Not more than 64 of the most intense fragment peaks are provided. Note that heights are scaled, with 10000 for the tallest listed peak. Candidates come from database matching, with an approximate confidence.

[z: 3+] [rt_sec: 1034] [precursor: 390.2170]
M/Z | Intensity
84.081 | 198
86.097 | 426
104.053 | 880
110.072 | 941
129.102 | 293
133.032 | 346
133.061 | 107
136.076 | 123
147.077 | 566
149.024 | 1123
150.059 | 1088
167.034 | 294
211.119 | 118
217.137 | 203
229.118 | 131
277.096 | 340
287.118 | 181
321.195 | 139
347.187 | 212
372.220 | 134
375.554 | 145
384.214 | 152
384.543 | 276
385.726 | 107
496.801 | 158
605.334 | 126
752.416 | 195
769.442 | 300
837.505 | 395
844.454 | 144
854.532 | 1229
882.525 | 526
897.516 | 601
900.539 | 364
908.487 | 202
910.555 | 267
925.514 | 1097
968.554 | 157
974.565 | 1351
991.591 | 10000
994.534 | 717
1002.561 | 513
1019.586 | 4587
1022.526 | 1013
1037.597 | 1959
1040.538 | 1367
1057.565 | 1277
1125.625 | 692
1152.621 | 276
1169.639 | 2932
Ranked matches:
- ARKERQLHM | 0.99
PTMs: none; Calculated monoisotopic mass: 1167.6295 Da; Share of listed intensity explained: 53%; Bond coverage: 4 of 8; Order not fixed by the main ion series: A1-R5
Ions assigned:
mz,ion
991.591,a8+
1019.586,b8+
854.532,a7+
150.059,y1+
110.072,imm H
104.053,imm M
882.525,b7+
1002.561,b8-NH3+
86.097,imm L/I
769.442,b6+
384.543,prec-NH3+++
84.081,imm K-NH3
752.416,b6-NH3+
287.118,y2+
384.214,prec-H2O+++
321.195,b5++
211.119,b2-NH3+

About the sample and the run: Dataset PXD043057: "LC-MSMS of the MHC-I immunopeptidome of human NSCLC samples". Species of origin: Homo sapiens. Sample details: material: lung tumor tissue; clinical group: non-small cell lung carcinoma; extract: MHC class I immunoprecipitation (W6/32), eluted peptides. Which protease was used? None; the peptides were measured undigested. Mass spectrometer used: orbitrap.